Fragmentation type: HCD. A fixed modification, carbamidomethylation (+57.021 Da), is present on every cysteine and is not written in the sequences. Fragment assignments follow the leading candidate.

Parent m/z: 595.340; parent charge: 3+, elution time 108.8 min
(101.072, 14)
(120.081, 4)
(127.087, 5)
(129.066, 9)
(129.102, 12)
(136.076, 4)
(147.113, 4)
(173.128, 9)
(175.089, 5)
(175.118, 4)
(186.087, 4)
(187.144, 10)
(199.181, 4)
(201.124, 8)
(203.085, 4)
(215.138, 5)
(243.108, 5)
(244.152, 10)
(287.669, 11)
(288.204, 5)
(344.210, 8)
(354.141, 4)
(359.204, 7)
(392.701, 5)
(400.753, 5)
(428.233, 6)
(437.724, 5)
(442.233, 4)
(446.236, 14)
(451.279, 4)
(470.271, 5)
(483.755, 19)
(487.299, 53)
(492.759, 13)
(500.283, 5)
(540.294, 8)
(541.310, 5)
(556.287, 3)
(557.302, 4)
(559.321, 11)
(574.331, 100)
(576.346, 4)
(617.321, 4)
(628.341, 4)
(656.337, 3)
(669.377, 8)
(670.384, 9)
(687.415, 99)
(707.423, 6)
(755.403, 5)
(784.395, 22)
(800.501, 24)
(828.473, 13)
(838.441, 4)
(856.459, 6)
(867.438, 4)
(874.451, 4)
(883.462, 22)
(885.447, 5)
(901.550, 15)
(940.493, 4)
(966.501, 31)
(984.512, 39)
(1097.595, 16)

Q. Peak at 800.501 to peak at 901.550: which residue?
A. gap=101.049; residue=threonine (T); residue mass=101.048

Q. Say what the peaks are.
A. y1 (147.11) | y4 (487.30) | y4^2 (244.15) | y5 (574.33) | y5^2 (287.67) | y6 (687.42) | y6^2 (344.21) | y7 (800.50) | y7^2 (400.75) | y8 (901.55) | y8^2 (451.28) | y13^2 (707.42) | y16^2 (828.47) | b2 (129.07) | b3 (186.09) | b4 (243.11) | b7 (556.29) | b9 (784.40) | b9^2 (392.70) | b10 (883.46) | b10^2 (442.23) | b11 (984.51) | b11^2 (492.76) | b12 (1097.60) | y1-H2O (129.10) | y4-NH3 (470.27) | y5-NH3 (557.30) | y6-NH3 (670.38) | b5-NH3 (354.14) | b11-H2O (966.50) | b11-H2O^2 (483.76) | b12-H2O^2 (540.29) | a2 (101.07) | internal-VT-CO (173.13) | internal-TI-CO (187.14) | internal-VT (201.12) | internal-TI (215.14)

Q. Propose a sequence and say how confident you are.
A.
  GAGGQGKLDVTILSPSRK: high, 99%

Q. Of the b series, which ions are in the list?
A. b2, b3, b4, b7, b9, b10, b11 and b12.

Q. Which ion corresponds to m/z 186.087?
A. That peak, m/z 186.087, is b3: the first 3 residues (GAG), charge 1+.

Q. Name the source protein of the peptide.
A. Filamin-B (FLNB, O75369), residues 970 to 987.

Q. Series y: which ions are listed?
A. y1, y4, y5, y6, y7, y8, y13 and y16.